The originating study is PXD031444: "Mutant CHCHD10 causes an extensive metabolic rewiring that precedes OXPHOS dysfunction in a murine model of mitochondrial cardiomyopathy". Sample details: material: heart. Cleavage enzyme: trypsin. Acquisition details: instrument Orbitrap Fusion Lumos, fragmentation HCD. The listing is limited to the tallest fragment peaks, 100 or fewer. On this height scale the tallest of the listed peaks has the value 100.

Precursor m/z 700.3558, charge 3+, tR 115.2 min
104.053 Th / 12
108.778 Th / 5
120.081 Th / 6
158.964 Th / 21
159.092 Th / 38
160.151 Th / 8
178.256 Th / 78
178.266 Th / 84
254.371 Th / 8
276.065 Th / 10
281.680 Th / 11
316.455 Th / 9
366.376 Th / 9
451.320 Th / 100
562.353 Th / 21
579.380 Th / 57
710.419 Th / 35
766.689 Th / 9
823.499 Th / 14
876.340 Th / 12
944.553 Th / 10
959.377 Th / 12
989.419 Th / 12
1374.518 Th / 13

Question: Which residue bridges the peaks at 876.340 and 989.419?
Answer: The gap amounts to 113.079; the matching residue is leucine or isoleucine (L/I) at residue mass 113.084.

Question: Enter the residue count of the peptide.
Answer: A total of 15 residues.

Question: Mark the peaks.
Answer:
451.320  y1
579.380  y2
710.419  y3
823.499  y4
276.065  b2
876.340  b8
989.419  b9
562.353  y2-17
281.680  y2-17^2
104.053  imm M
159.092  imm W

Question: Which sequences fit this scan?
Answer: DC[+57.0215]GTDVLDLWTLMQK[+304.2071]
Probability correct: 99%

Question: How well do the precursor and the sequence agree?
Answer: Referenced to the computed m/z of 700.3539, the error is +2.7 ppm.